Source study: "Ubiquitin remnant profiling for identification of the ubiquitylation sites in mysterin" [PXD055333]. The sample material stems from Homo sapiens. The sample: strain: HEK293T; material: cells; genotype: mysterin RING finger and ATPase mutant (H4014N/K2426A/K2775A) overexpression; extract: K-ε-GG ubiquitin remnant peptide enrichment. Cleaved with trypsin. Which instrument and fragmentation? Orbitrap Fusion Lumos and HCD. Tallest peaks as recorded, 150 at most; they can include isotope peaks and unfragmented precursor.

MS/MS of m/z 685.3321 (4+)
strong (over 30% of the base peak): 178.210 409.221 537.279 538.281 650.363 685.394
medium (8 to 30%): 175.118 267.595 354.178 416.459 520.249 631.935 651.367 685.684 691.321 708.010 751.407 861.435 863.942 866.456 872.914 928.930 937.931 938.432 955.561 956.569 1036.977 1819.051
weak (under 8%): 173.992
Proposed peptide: EK[+114.0429]LQEEM[+15.9949]LQREEAENTLQSFR (90%)
Mass error: +0.6 ppm
Bond coverage: 6 of 20
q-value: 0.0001
Protein match: Vimentin (VIM, P08670)
Position in protein: 187-207
Neutral mass: 2737.299 Da
Order not shown by the fragments: E1-A13, E14-N15, S19-F20
Matched peaks: 537.279 y4, 650.363 y5, 409.221 y3, 538.281 y4 M+1, 872.914 b13^2, 354.178 b2-H2O, 751.407 y6, 928.930 b14-NH3^2, 520.249 y4-NH3, 651.367 y5 M+1, 175.118 y1